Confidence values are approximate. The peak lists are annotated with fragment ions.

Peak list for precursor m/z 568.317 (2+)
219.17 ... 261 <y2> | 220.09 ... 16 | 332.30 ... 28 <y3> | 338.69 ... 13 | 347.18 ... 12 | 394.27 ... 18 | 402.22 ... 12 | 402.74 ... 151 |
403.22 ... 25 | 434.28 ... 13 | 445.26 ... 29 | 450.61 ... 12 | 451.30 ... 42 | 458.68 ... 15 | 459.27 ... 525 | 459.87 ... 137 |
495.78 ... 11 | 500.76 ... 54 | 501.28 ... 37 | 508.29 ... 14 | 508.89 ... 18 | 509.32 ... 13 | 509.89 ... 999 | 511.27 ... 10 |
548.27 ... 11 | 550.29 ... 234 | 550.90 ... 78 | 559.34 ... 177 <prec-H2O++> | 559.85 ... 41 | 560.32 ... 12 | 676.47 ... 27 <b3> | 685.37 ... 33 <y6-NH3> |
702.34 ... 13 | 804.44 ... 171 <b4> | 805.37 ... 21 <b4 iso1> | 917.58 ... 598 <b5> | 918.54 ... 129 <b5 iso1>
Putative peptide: [TMTpro]-ENQQITV
Estimated probability: 99%
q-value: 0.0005 | Protein's organism: Homo sapiens | Precursor neutral mass: 1134.619 Da | Order taken from the database: E1-Q3, T6-V7

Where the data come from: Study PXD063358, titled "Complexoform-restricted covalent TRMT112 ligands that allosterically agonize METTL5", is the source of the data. Species sampled: Homo sapiens. Sample details: strain: Ramos; material: cells; extract: streptavidin enrichment of probe-labelled proteins (protein-directed ABPP); method: TMT multiplex, MS3, Orbitrap; multiplexed conditions: DMSO or competitors FWG-1A, FWG-1B, FWG-2A, FWG-2B (50 µM, 3 h) followed by alkyne probes FWG-3A, FWG-3B, FWG-4A, FWG-4B (10 µM, 1 h); fraction: 03. Protease used: trypsin. These are CID spectra. Expect fragment mass errors of up to 0.5 m/z.